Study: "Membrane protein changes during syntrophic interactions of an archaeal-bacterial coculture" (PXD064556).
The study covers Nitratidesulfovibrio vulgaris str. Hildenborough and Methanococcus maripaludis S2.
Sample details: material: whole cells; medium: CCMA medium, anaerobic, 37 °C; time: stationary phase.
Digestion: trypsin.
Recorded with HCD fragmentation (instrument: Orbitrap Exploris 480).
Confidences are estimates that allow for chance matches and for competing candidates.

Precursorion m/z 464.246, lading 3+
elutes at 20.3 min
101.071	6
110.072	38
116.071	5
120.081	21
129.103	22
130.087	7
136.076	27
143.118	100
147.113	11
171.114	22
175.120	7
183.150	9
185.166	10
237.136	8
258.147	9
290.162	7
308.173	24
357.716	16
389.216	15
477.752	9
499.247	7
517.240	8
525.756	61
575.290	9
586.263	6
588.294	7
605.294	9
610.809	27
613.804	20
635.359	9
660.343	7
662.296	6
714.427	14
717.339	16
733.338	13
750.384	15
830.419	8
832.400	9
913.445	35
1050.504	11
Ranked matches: {"AVAVHYDFVNQK": "99%"}
Matched intensity: 77%
Order taken from the database: F8-V9, N10-Q11
Peak annotations:
| m/z | ion |
|---|---|
| 101.071 | immonium Q |
| 110.072 | immonium H |
| 120.081 | immonium F |
| 129.103 | y1-H2O |
| 130.087 | y1-NH3 |
| 136.076 | immonium Y |
| 143.118 | a2 |
| 147.113 | y1 |
| 171.114 | b2 |
| 237.136 | int(VH) |
| 258.147 | y2-NH3 |
| 308.173 | int(AVH) |
| 389.216 | y3 |
| 517.240 | y8-NH3 2+ |
| 525.756 | y8 2+ |
| 575.290 | y9 2+ |
| 610.809 | y10 2+ |
| 613.804 | b11-H2O 2+ |
| 635.359 | y5 |
| 660.343 | y11 2+ |
| 750.384 | y6 |
| 913.445 | y7 |
| 1050.504 | y8 |